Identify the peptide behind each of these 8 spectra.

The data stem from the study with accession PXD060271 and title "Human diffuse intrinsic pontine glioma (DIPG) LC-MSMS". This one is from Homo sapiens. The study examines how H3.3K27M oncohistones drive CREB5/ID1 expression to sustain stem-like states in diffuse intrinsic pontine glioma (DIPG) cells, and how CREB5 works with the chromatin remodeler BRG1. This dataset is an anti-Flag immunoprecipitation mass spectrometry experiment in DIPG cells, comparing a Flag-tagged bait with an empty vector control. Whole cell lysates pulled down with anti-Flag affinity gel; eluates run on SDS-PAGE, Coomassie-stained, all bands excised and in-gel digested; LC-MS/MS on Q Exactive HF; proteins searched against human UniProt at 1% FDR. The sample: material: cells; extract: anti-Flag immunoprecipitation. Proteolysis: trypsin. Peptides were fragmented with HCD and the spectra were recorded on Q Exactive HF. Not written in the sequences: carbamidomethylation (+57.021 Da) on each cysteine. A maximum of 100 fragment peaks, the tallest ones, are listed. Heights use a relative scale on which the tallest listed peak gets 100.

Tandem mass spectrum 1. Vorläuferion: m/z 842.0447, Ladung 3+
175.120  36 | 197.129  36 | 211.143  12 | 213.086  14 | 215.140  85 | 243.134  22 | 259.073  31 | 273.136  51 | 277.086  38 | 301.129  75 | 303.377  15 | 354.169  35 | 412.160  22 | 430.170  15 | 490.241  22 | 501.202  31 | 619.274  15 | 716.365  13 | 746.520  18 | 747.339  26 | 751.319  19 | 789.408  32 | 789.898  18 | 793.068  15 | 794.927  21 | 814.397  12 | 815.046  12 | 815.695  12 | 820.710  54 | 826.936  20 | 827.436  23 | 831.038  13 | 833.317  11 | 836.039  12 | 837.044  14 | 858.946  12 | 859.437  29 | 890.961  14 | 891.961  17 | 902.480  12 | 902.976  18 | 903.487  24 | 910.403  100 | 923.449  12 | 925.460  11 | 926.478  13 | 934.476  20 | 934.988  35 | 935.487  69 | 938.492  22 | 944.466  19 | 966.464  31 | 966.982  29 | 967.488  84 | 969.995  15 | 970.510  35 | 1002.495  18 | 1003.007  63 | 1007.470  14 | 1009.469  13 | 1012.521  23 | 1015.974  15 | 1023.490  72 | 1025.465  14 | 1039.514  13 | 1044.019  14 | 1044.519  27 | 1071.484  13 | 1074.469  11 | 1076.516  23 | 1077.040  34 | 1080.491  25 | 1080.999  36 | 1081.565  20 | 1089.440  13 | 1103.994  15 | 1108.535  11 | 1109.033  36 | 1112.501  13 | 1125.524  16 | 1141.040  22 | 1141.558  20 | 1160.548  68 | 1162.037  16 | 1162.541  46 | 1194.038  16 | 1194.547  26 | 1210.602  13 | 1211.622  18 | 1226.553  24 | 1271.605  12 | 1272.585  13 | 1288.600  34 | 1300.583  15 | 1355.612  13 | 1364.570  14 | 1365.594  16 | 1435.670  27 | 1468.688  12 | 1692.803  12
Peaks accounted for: {"y1": 175.120, "a2": 273.136, "b2": 301.129, "b3-18": 412.160, "b3": 430.170, "y3": 490.241, "y4": 619.274, "y5": 747.339, "b11^2": 751.319, "parent-64^3": 820.710, "b6": 833.317, "parent-18^3": 836.039, "y6": 910.403, "y7": 1023.490, "y16-64^2": 1080.491, "y16-64^2 iso1": 1080.999, "b8": 1089.440, "y16-17^2": 1103.994, "y16^2": 1112.501, "y8": 1160.548, "y17-64^2": 1162.037, "y17^2": 1194.038, "y17^2 iso1": 1194.547, "y9": 1288.600, "b10": 1364.570, "y10": 1435.670}
Ranking:
* HYEM[Oxidation]QQQQFQHLYQEWER | 99%
Modified residues: oxidation on M4 | Bonds covered: 13 of 17 | Species: Homo sapiens | Neutral mass: 2523.112 Da

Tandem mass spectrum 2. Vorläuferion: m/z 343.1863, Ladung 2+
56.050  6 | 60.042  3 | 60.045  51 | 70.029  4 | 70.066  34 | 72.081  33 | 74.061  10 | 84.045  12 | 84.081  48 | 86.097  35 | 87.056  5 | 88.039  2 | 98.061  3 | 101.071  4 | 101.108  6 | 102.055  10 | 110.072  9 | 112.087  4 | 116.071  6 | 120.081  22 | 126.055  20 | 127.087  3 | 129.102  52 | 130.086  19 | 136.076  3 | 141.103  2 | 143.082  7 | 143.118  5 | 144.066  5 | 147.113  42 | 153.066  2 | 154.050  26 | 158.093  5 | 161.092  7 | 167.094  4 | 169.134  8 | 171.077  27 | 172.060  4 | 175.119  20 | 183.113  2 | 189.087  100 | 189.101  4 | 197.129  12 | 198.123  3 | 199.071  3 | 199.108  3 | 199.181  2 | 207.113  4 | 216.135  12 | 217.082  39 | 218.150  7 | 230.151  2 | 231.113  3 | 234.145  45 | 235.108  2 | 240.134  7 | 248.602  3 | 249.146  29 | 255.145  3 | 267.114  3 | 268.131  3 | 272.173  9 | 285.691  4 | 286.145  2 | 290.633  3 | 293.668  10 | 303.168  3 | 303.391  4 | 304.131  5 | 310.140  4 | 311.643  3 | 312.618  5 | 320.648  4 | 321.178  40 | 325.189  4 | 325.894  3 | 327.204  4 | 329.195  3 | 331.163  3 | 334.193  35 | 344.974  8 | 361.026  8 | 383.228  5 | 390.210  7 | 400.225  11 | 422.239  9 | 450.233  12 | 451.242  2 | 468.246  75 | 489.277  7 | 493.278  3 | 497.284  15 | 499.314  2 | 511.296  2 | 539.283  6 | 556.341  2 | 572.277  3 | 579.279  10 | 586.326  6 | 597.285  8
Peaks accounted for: {"a1": 60.045, "immonium P": 70.066, "immonium T": 74.061, "immonium R-17": 112.087, "y1-17": 158.093, "a2": 161.092, "b2-18": 171.077, "y1": 175.119, "b2": 189.087, "y5^2": 249.146, "y2-17": 255.145, "b3-18": 268.131, "y2": 272.173, "y5": 497.284}
Ranking:
* STPGAPR | 85%
* something unlisted | 15%
Modified residues: none | Bonds covered: 3 of 6 | Species: Homo sapiens | Neutral mass: 684.358 Da

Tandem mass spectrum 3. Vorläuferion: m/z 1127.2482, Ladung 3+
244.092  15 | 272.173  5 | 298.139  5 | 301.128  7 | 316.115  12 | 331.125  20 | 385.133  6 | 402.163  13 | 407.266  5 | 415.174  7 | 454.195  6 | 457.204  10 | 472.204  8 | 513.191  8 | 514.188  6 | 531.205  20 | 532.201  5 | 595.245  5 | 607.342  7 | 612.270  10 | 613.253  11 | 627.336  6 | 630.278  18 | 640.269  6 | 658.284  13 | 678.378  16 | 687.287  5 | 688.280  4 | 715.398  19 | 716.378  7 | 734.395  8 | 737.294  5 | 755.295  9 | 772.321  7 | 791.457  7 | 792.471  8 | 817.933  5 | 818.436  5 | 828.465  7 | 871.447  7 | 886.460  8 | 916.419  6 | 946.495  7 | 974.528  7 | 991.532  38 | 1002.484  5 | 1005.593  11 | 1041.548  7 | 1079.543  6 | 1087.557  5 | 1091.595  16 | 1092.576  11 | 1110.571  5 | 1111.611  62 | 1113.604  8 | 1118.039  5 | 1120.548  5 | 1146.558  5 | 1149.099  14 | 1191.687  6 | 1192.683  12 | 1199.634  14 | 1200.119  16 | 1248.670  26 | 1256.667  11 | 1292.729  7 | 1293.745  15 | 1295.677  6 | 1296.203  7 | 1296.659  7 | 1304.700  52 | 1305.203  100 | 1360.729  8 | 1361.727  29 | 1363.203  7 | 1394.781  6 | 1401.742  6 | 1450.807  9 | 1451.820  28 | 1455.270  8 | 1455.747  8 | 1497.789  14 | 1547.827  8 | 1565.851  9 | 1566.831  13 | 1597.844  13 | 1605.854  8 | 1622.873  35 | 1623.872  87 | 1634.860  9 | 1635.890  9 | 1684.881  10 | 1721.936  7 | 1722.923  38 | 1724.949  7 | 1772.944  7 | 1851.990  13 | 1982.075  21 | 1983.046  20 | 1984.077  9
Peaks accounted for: {"internal-NWN": 415.174, "b4-18": 454.195, "b4": 472.204, "internal-PLTDTV": 627.336, "b5-18": 640.269, "b5": 658.284, "y6": 715.398, "internal-PIHSWI": 734.395, "b6-17": 755.295, "b6": 772.321, "y13^2": 817.933, "y13^2 iso1": 818.436, "y7": 828.465, "y14^2": 886.460, "y16^2": 991.532, "y18^2": 1091.595, "y9": 1111.611, "y19^2": 1149.099, "y20^2": 1199.634, "y10": 1248.670, "y22-18^2": 1295.677, "y22-17^2": 1296.203, "y22^2": 1304.700, "y22^2 iso1": 1305.203, "y11": 1361.727, "y12": 1547.827, "y13": 1634.860, "y16": 1982.075}
Ranking:
* EVENWNPLTDTVPIHSWIHPWLPLMQAR | 99%
Modified residues: none | Bonds covered: 15 of 27 | Species: Homo sapiens | Neutral mass: 3378.723 Da

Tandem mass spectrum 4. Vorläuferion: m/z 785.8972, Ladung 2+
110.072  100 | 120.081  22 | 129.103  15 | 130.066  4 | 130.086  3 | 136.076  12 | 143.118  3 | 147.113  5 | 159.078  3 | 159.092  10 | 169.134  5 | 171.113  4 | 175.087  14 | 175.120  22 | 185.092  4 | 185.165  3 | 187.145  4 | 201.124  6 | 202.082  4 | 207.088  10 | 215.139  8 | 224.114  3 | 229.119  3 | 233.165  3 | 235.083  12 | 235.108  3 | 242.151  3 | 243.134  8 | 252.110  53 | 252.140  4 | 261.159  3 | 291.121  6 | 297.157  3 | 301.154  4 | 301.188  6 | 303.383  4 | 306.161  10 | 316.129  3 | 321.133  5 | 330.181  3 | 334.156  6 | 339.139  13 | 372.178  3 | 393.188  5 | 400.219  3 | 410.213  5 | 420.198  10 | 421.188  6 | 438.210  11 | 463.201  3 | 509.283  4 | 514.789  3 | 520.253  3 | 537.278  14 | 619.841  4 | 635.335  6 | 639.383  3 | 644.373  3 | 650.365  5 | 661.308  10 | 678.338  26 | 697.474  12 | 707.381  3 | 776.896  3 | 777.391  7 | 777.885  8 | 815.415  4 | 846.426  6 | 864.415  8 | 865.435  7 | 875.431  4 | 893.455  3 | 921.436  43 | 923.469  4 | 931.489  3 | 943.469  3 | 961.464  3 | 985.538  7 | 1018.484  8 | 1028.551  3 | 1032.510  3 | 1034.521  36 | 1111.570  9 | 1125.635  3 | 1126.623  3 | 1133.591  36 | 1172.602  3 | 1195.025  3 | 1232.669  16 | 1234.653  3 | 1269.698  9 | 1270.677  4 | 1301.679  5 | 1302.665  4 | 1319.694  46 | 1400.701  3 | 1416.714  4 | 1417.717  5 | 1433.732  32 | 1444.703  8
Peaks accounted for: {"immonium H": 110.072, "immonium Y": 136.076, "internal-LG-28": 143.118, "immonium W": 159.092, "internal-LG": 171.113, "y1": 175.120, "internal-NS": 202.082, "a2": 224.114, "b2-17": 235.083, "b2": 252.110, "b3-18": 321.133, "b3": 339.139, "internal-NSVV": 400.219, "a4": 410.213, "b4-18": 420.198, "b4-17": 421.188, "b4": 438.210, "a5": 509.283, "b5-17": 520.253, "b5": 537.278, "b6": 650.365, "y5-17": 661.308, "y5": 678.338, "b7": 707.381, "parent-18^2": 776.896, "parent-17^2": 777.391, "y6": 864.415, "b8": 893.455, "y7": 921.436, "y8": 1034.521, "y9": 1133.591, "y10": 1232.669, "y11-18": 1301.679, "y11-17": 1302.665, "y11": 1319.694, "y12-17": 1416.714, "y12-17 iso1": 1417.717, "y12": 1433.732}
Ranking:
* HNSVVLGWPYGWR | 99%
Modified residues: none | Bonds covered: 9 of 12 | Species: Homo sapiens | Neutral mass: 1569.780 Da

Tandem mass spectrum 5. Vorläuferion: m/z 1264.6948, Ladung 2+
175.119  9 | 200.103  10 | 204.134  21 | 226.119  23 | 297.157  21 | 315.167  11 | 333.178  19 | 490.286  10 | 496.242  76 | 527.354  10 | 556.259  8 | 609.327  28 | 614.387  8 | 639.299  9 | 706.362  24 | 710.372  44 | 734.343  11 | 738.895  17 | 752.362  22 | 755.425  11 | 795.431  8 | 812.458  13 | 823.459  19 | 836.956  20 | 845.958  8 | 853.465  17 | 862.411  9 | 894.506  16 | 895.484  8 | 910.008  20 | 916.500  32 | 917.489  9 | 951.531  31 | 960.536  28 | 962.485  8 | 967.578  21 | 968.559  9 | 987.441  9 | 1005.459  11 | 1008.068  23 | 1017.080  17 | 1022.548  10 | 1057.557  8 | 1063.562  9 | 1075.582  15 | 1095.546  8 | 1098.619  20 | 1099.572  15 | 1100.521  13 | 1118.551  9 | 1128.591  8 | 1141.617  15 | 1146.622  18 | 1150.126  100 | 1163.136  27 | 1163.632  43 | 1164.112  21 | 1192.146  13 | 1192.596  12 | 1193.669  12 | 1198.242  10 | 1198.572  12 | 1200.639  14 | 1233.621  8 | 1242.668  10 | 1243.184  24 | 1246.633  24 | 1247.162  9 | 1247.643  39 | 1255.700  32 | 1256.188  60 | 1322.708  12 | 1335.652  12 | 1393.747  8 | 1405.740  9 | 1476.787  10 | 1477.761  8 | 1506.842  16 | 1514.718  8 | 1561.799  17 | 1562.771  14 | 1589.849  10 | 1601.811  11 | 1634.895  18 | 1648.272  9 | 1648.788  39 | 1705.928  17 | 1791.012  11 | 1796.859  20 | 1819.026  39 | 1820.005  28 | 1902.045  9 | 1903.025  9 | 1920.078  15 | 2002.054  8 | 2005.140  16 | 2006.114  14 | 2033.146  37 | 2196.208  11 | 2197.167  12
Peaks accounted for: {"internal-QA": 200.103, "y2": 204.134, "y3-18": 315.167, "y3": 333.178, "y4": 496.242, "y5": 609.327, "y6": 710.372, "y7": 823.459, "b16^2": 853.465, "y8": 894.506, "b17^2": 910.008, "b18-18^2": 951.531, "b18^2": 960.536, "b9": 967.578, "b19-18^2": 1008.068, "b19^2": 1017.080, "y9": 1022.548, "b20^2": 1098.619, "y21-17^2": 1141.617, "y21^2": 1150.126, "b21^2": 1163.136, "b21^2 iso1": 1163.632, "b11": 1193.669, "parent-18^2": 1255.700, "parent-17^2": 1256.188, "b12": 1322.708, "b13": 1393.747, "b14": 1506.842, "y14": 1561.799, "b15": 1634.895, "b16": 1705.928, "a17": 1791.012, "b17": 1819.026, "b18-18": 1902.045, "b18-17": 1903.025, "b18": 1920.078, "y18": 2002.054, "a19": 2005.140, "b19": 2033.146, "b20": 2196.208}
Ranking:
* TKPVTGNLRPEEALQALTIYEGK | 98%
Modified residues: none | Bonds covered: 14 of 22 | Species: Homo sapiens | Neutral mass: 2527.375 Da

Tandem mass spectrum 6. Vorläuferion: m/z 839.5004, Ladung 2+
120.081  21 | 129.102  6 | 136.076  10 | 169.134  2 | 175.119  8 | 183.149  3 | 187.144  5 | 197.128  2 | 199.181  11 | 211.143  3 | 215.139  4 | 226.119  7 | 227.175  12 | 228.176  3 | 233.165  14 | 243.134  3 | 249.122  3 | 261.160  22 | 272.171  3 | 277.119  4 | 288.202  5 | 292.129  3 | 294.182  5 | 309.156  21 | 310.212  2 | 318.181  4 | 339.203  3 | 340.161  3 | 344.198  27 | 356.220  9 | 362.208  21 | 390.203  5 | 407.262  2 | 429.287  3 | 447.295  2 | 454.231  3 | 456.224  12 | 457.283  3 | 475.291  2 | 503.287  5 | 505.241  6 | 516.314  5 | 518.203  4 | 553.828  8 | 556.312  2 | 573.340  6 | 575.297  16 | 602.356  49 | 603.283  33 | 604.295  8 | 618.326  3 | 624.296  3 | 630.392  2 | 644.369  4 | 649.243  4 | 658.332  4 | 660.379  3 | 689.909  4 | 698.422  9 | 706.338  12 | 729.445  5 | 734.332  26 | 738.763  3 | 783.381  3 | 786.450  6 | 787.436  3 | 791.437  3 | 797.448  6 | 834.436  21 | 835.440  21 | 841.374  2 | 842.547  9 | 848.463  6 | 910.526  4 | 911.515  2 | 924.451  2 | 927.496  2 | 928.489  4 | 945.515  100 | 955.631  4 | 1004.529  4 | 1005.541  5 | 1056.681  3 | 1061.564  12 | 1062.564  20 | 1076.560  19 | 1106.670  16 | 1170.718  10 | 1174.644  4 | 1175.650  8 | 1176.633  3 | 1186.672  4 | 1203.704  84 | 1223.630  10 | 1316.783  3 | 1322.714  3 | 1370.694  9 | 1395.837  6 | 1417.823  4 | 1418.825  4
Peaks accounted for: {"immonium F": 120.081, "y1": 175.119, "a2": 233.165, "b2": 261.160, "internal-PPV": 294.182, "internal-PVL": 310.212, "b3-18": 344.198, "b3": 362.208, "internal-LPPV": 407.262, "a4": 447.295, "b4-18": 457.283, "b4": 475.291, "y9^2": 553.828, "y10^2": 602.356, "y5": 660.379, "y6": 797.448, "y7": 910.526, "y10-17": 1186.672, "y10": 1203.704, "y11": 1316.783, "y12": 1417.823, "y12 iso1": 1418.825}
Ranking:
* FLTLPPVLHLQLMR | 99%
Modified residues: none | Bonds covered: 8 of 13 | Species: Homo sapiens | Neutral mass: 1676.986 Da

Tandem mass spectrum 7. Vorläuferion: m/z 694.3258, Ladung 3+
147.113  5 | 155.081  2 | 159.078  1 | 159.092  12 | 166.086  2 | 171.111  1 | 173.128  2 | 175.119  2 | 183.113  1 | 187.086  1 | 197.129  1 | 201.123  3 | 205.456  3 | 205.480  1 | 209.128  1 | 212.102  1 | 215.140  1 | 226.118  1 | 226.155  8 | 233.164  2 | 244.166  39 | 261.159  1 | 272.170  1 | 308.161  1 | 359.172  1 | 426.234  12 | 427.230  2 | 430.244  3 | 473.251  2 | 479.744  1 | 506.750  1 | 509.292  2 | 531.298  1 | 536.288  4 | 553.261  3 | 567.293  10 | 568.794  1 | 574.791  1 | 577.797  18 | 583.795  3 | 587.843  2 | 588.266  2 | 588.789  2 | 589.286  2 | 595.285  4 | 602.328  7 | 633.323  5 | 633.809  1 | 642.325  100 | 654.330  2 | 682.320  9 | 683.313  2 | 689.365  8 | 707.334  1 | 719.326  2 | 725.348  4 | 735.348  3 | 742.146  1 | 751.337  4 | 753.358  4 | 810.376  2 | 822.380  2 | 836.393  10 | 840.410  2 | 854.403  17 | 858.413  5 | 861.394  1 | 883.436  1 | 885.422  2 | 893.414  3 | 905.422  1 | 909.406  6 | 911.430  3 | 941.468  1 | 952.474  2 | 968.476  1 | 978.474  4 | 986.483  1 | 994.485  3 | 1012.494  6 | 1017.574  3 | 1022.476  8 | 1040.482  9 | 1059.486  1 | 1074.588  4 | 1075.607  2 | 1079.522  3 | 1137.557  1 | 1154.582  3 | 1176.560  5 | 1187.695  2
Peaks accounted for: {"immonium W": 159.092, "y1": 175.119, "y2": 272.170, "y4": 473.251, "y5": 588.266, "y11^2": 588.789, "y11^2 iso1": 589.286, "b8": 719.326, "y6": 751.337, "y7": 822.380, "y8": 909.406, "y9": 1022.476, "b11": 1059.486, "y10": 1079.522, "y11": 1176.560}
Ranking:
* SSATSGDIWPGLSAYDNSPR | 90%
Modified residues: none | Bonds covered: 11 of 19 | Species: Homo sapiens | Neutral mass: 2079.956 Da

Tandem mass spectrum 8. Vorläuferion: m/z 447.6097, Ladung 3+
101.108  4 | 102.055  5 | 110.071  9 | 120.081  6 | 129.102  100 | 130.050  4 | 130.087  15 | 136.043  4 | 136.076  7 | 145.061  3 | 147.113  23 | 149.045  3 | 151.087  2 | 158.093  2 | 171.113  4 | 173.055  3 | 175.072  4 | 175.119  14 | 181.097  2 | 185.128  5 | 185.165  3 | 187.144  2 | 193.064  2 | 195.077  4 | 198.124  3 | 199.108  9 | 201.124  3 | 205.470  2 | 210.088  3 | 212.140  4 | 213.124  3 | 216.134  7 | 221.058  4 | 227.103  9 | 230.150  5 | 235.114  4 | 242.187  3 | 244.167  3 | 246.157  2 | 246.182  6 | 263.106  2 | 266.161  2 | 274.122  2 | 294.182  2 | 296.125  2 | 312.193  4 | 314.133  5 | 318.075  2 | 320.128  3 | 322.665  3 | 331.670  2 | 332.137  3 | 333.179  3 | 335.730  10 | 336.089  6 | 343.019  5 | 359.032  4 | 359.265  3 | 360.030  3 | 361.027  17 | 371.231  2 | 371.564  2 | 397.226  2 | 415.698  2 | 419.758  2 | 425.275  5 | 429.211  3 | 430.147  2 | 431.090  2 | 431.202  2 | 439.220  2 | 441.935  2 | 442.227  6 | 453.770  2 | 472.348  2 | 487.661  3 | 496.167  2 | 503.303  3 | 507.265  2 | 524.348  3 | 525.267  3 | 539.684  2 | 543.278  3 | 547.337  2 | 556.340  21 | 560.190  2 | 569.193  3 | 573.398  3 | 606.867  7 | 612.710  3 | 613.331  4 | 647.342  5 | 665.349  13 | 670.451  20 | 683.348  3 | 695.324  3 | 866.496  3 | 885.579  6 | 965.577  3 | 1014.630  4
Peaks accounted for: {"a1": 101.108, "immonium E": 102.055, "y1-18": 129.102, "y1-17": 130.087, "y1": 147.113, "b2-18": 212.140, "b2-17": 213.124, "b2": 230.150, "y2": 246.182, "internal-PTI-18": 294.182, "internal-PES-18": 296.125, "internal-PTI": 312.193, "internal-PES": 314.133, "y6^2": 335.730, "y3": 359.265, "y10^3": 371.231, "y10^3 iso1": 371.564, "internal-PTIL": 425.275, "b4-17": 439.220, "parent-17^3": 441.935, "internal-PESK": 442.227, "y4": 472.348, "internal-PTILV": 524.348, "b5-18": 525.267, "b5": 543.278, "y10-18^2": 547.337, "y10^2": 556.340, "y5": 573.398, "y11^2": 606.867, "y6": 670.451, "y8": 885.579, "y9": 1014.630}
Ranking:
* KTPESKPTILVK | 99%
Modified residues: none | Bonds covered: 11 of 11 | Species: Homo sapiens | Neutral mass: 1339.807 Da